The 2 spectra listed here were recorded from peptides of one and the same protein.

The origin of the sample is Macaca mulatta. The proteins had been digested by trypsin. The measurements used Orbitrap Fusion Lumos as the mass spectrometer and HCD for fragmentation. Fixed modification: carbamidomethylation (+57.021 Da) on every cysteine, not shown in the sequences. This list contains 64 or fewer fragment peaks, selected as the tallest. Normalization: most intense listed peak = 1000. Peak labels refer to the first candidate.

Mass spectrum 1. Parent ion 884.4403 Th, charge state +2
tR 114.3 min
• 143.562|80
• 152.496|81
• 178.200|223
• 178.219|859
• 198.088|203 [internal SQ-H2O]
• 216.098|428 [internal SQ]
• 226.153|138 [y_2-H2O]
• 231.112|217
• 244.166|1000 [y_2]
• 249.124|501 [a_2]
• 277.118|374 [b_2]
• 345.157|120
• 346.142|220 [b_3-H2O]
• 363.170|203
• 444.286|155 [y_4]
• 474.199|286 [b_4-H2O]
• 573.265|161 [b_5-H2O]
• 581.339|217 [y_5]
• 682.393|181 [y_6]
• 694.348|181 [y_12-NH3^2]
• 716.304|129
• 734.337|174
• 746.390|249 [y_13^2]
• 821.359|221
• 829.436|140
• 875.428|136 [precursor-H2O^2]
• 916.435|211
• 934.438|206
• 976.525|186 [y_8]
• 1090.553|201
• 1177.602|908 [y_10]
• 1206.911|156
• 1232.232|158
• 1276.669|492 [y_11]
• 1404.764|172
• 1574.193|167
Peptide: EFSQVSNFFTHSLPK
Certainty: almost certain, 99%

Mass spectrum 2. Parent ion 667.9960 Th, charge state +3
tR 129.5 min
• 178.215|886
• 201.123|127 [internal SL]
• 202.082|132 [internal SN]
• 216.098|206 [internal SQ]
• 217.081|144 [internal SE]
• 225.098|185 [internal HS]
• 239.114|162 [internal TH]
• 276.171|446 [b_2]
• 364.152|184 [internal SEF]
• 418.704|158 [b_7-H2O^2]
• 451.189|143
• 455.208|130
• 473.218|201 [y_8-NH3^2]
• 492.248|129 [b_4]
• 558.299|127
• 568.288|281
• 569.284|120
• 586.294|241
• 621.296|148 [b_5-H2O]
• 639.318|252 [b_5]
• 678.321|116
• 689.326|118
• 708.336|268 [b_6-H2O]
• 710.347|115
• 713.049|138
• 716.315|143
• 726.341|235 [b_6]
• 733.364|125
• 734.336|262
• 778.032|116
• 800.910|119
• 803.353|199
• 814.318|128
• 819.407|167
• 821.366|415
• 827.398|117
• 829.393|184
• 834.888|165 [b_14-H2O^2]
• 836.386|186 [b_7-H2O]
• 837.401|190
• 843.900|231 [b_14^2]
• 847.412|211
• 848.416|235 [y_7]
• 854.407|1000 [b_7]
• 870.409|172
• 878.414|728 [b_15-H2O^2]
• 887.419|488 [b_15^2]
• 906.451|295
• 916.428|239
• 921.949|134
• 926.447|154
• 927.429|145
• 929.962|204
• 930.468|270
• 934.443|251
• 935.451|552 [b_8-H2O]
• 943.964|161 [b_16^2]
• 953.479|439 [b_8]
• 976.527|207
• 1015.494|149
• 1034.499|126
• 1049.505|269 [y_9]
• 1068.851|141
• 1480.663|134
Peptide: FKSEFSQVSNFFTHSLP
Certainty: almost certain, 99%

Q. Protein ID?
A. Histidine-rich glycoprotein (EGK_11809, G7MJ28).

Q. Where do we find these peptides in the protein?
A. FKSEFSQVSNFFTHSLP (503-519), EFSQVSNFFTHSLPK (506-520).

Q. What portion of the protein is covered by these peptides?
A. That is 18 of 520 residues, so 3%.